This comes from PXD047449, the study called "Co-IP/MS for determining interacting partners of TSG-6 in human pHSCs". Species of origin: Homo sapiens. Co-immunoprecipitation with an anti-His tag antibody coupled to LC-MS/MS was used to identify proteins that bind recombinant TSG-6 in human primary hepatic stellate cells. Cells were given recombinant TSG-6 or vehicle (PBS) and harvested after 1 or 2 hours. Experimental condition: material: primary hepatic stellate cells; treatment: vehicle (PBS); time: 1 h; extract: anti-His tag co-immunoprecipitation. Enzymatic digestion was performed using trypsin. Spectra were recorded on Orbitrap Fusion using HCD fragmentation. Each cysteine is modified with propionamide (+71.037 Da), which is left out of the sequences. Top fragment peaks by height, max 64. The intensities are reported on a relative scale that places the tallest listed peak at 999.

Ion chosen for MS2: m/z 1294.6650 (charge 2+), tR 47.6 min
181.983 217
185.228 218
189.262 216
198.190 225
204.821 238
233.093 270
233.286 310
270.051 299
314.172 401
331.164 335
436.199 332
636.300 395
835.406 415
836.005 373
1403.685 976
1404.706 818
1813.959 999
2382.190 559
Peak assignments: b3 = 314.172; int. TQT = 331.164; y3 = 436.199; y7 = 835.406; y13 = 1403.685; y17 = 1813.959
Proposed sequence: DVVMTQTPLSLPVSLGDQASISCR (prob. 60%)